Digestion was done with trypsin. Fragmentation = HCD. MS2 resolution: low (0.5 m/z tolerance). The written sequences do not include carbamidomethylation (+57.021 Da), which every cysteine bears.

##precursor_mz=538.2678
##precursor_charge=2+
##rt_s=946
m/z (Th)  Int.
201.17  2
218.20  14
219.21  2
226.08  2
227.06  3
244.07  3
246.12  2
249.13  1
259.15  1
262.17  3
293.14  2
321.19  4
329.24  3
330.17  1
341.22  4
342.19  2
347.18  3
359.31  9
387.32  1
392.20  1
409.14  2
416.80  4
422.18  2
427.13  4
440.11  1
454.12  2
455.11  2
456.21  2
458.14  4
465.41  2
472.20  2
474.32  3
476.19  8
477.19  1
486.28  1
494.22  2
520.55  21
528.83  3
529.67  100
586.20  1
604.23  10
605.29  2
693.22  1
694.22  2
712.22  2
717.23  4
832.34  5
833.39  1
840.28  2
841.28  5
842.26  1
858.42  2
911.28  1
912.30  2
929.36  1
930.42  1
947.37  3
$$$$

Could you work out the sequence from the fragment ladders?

A neutral mass of 1074.521 Da follows from the precursor at m/z 538.2678 with charge 2+.

y ladder as read from the C-terminus, with water plus a proton (19.018) as the base:
y2 218.20: +199.18 = tentatively A + K/Q, order unknown
y3 347.18: +128.98 = E
y4 476.19: +129.01 = E
y5 604.23: +128.04 = K/Q
y6 717.23: +113.00 = L/I
y7 832.34: +115.11 = D
y8 947.37: +115.03 = D
Remainder from the last y ion to MH+: 128.16 = K/Q

Here is the b series, read from the N-terminus and starting from a proton (1.007):
b2 244.07: +243.06 = tentatively D + K/Q, or E + N, or G + W, or R + S, order unknown
b(n) 858.42: +614.35 = an unassigned stretch
Mass difference, last b ion to MH+ minus H2O: 199.10 = tentatively A + K/Q, order unknown

From these steps alone: (K/Q)DDL(K/Q)EE[199.18 Da]. Read L as L or I.

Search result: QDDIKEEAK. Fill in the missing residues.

199.18 Da is AK, whose residues add up to 199.132.
The peptide's calculated mass is 1074.519 Da.

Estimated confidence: 99%
Fragment assignments: 201.17 y2-NH3, 218.20 y2, 227.06 b2-NH3, 244.07 b2, 329.24 y3-H2O, 341.22 b3-H2O, 347.18 y3, 359.31 y6^2 or b3, 416.80 y7^2, 454.12 b4-H2O, 458.14 y4-H2O, 474.32 y8^2, 476.19 y4, 477.19 y4 M+1, 529.67 prec-H2O^2, 604.23 y5, 605.29 y5 M+1, 712.22 b6-NH3, 717.23 y6, 832.34 y7, 833.39 y7 M+1, 840.28 b7-H2O, 841.28 b7-NH3, 842.26 b7-NH3 M+1, 858.42 b7, 912.30 b8-NH3, 947.37 y8